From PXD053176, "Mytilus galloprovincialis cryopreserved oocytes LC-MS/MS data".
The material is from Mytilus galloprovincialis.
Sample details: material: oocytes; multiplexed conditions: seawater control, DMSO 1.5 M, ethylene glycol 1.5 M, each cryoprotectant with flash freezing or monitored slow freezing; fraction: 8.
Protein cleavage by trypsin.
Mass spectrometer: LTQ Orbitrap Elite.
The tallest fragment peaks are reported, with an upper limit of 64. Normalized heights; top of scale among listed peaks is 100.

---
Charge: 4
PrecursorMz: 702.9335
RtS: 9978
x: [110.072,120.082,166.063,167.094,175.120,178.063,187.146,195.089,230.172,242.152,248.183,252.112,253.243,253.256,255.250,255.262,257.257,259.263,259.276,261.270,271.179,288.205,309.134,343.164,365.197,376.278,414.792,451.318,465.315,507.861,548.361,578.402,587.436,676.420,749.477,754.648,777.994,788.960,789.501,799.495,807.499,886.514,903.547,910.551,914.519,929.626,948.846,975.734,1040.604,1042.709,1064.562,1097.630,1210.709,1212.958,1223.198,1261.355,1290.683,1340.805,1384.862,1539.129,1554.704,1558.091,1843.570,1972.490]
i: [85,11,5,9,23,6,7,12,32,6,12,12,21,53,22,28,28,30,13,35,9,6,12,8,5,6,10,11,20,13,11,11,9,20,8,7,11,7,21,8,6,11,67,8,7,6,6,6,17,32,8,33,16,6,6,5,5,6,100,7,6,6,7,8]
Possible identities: {"(+229.16)-K(+229.16)LQTILGGDLTIGHNLQFLIR": "near certain"}
Modified residues: a TMT 6/10/11-plex tag on the N-terminus and a TMT 6/10/11-plex tag on K1; Formula: C123[13C]8H220N32[15N]2O33; Explained intensity: 59%; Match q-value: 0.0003; Observed mass: 2807.705 Da; Stretches of unproven order: L2-Q3, G7-D9, F18-L19
What each peak is: 175.120 (y1+), 288.205 (y2+), 548.361 (y4+), 676.420 (y5+), 789.501 (y6+), 903.547 (y7+), 1040.604 (y8+), 1097.630 (y9+), 1210.709 (y10+), 587.436 (b1+), 414.792 (b3++), 929.626 (b4+), 465.315 (b4++), 1042.709 (b5+), 578.402 (b6++), 1384.862 (b9+), 749.477 (b10++), 271.179 (y2-NH3+), 886.514 (y7-NH3+), 167.094 (int GH-CO), 195.089 (int GH), 242.152 (int LQ), 252.112 (int HN), 309.134 (int GHN), 343.164 (int LGGD), 365.197 (int HNL), 110.072 (imm H), 120.082 (imm F), 230.172 (intact tag)